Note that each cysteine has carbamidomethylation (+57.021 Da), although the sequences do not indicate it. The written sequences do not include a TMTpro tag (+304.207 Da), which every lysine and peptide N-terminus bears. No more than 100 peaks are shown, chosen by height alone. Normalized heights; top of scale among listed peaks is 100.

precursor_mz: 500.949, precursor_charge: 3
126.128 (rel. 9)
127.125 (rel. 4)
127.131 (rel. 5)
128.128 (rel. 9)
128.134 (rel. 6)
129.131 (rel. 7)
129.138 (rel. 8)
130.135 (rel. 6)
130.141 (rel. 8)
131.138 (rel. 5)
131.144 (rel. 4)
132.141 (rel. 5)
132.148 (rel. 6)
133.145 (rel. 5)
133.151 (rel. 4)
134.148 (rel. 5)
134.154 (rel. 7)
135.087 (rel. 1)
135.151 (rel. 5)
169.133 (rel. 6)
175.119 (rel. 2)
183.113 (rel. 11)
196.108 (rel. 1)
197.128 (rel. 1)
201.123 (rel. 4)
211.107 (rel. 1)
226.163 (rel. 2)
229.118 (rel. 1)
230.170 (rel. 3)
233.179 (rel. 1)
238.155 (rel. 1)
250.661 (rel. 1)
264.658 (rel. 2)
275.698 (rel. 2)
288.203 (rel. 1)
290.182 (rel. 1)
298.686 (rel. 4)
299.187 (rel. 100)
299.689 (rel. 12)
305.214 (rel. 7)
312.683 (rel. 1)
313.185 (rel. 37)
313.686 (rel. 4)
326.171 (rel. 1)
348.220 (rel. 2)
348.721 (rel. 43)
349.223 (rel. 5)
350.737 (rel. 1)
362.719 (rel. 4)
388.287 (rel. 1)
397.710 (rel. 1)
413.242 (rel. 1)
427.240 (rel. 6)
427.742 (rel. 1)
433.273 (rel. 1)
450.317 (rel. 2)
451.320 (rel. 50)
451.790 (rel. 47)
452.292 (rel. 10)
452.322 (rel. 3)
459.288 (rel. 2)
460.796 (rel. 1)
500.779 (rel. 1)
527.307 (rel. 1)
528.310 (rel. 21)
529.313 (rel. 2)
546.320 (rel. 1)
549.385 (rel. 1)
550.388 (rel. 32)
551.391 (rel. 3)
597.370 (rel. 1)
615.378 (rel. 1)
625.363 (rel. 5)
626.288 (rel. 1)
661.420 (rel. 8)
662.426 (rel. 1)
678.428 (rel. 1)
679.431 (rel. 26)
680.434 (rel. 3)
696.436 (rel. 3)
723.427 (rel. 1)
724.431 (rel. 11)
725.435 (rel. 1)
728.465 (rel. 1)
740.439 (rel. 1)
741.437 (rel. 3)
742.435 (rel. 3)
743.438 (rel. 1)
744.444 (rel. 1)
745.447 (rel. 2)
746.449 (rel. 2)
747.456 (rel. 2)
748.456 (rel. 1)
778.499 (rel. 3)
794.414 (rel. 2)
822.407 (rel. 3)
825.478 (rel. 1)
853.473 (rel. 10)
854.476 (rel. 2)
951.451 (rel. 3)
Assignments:
m/z 451.320: y1 +K
m/z 226.163: y1^2
m/z 550.388: y2 +V
m/z 275.698: y2^2
m/z 679.431: y3 +E
m/z 778.499: y4 +V
m/z 459.288: b2 +PG
m/z 626.288: b3 +S(+79.97)
m/z 822.407: b5 +PV
m/z 951.451: b6 +E
m/z 661.420: y3-H2O
m/z 528.310: b3-H3PO4
m/z 625.363: b4-H3PO4
m/z 724.431: b5-H3PO4
m/z 853.473: b6-H3PO4
m/z 794.414: a5
m/z 326.171: internal PVE
m/z 305.214: whole tag
m/z 126.128: tag reporter
m/z 127.125: tag reporter
m/z 127.131: tag reporter
m/z 128.128: tag reporter
m/z 128.134: tag reporter
m/z 129.131: tag reporter
m/z 129.138: tag reporter
m/z 130.135: tag reporter
m/z 130.141: tag reporter
m/z 131.138: tag reporter
m/z 131.144: tag reporter
m/z 132.141: tag reporter
m/z 132.148: tag reporter
m/z 133.145: tag reporter
m/z 133.151: tag reporter
m/z 134.148: tag reporter
m/z 134.154: tag reporter
m/z 135.151: tag reporter
m/z 452.322: y1+i
m/z 529.313: b3-H3PO4+i
m/z 551.391: y2+i
m/z 662.426: y3-H2O+i
m/z 680.434: y3+i
m/z 725.435: b5-H3PO4+i
m/z 854.476: b6-H3PO4+i
Proposed sequence: PGS(+79.97)PVEVK
Reliability: very high
Lower-ranked matches: none found
Calculated monoisotopic mass: 1499.8246 Da | Bond coverage: 6 of 7 | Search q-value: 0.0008 | Protein match: Protein CBFA2T2 (CBFA2T2, O43439) | Protein positions: 31-38 | Species: Homo sapiens | Order not shown by the fragments: P1-G2

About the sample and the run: The specimen is from Homo sapiens. Sample details: run type: fraction series; extract: Fe-NTA phosphopeptide enrichment; fraction: 18. Cleaved with trypsin. The spectra come from Orbitrap Ascend, and fragmentation was by HCD.